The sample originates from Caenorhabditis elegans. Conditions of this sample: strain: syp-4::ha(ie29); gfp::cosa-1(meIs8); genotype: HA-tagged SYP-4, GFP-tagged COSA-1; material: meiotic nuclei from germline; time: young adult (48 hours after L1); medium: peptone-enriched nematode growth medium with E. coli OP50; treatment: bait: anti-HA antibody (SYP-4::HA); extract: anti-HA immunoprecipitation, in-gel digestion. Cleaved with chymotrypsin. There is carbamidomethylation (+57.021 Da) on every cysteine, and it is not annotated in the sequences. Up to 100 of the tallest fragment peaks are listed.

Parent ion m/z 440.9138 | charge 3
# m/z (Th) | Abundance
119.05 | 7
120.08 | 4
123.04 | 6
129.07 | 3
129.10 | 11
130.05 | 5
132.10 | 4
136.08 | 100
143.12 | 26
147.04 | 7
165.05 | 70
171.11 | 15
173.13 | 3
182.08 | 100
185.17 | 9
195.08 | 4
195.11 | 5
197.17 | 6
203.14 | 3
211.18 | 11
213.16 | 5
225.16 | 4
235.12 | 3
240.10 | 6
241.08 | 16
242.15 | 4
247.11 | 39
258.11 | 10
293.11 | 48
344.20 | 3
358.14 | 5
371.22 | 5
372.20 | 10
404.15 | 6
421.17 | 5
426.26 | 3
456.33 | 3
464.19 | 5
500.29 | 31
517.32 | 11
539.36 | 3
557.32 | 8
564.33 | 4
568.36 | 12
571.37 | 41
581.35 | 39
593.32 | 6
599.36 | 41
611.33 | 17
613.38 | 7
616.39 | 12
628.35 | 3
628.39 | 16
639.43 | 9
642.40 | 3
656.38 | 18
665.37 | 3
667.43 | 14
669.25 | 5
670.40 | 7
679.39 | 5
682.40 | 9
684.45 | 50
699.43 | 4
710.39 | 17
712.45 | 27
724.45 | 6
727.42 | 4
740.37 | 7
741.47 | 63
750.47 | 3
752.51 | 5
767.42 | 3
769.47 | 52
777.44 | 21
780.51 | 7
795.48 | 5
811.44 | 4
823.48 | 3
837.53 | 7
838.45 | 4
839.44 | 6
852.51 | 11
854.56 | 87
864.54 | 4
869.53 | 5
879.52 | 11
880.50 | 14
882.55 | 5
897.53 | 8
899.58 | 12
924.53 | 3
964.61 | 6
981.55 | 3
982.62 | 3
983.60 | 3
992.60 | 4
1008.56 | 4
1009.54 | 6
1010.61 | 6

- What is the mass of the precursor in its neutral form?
  M = (m/z − 1.00728) × 3 = 1319.720 Da.

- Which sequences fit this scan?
  * RAGSKVIGIQEY 0.99

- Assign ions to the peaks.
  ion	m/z
Y immonium	136.08
y1+	182.08
a9+	854.56
a8+	741.47
b8+	769.47
a7+	684.45
y2-H2O+	293.11
b6+	599.36
a6+	571.37
b6-H2O+	581.35
b5+	500.29
b7+	712.45
b4+	372.20
b10+	1010.61
y3-H2O+	421.17
b9+	882.55
b9-H2O+	864.54
b10-H2O+	992.60
a10+	982.62
a4+	344.20

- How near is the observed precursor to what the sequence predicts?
  Referenced to the computed m/z of 440.9139, the error is -0.1 ppm.

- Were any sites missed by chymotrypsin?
  No.